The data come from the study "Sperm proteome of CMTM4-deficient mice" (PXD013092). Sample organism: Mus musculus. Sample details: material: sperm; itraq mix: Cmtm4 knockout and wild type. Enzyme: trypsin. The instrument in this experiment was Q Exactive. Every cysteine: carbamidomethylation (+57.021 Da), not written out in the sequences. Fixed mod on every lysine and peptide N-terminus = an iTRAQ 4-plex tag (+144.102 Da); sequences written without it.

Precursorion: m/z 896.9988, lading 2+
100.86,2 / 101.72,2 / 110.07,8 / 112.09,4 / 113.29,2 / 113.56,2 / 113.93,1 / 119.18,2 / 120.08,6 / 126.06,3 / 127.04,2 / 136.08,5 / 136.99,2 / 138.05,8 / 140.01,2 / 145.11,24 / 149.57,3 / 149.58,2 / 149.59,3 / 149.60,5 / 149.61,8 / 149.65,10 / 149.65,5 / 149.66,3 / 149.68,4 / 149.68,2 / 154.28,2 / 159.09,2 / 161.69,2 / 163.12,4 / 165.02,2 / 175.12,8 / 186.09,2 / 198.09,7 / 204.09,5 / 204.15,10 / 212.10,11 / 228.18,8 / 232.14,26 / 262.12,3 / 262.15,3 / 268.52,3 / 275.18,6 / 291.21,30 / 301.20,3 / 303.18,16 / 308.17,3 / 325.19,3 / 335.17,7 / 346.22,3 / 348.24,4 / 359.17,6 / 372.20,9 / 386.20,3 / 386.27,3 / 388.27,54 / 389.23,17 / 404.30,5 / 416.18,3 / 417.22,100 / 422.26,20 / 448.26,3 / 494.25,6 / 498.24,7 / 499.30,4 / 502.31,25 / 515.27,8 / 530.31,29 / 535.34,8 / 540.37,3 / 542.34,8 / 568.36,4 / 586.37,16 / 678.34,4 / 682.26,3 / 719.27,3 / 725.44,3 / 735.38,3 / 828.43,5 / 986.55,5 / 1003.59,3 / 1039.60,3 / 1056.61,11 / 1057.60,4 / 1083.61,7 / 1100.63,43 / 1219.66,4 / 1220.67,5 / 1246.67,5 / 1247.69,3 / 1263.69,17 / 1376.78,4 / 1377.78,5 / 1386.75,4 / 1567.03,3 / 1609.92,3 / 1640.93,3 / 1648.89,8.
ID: SANIYPNFRPTPK (high, 99%)
Mods: only the fixed ones | Calculated monoisotopic mass: 1791.9875 Da | Source protein: NADH dehydrogenase [ubiquinone] 1 beta subcomplex subunit 4 (Ndufb4, Q9CQC7) | Position in protein: 73-85 | Neutral mass: 1791.983 Da
Fragment matches: immonium R-NH3 (112.09); immonium F (120.08); immonium Y (136.08); cleaved tag (145.11); int. AN (186.09); a(1) (204.15); int. PN (212.10); b(1) (232.14); int. NF (262.12); a(2) (275.18); y(1) (291.21); b(2) (303.18); int. PNF (359.17); y(2) (388.27); a(3) (389.23); b(3) (417.22); a(4) (502.31); int. PNFR (515.27); b(4) (530.31); y(4)-H2O (568.36); y(4) (586.37); y(5)-NH3 (725.44); y(7)-NH3 (986.55); y(8)-NH3 (1083.61); y(8) (1100.63); y(9)-NH3 (1246.67); y(9) (1263.69); y(10) (1376.78); y(10) 13C (1377.78)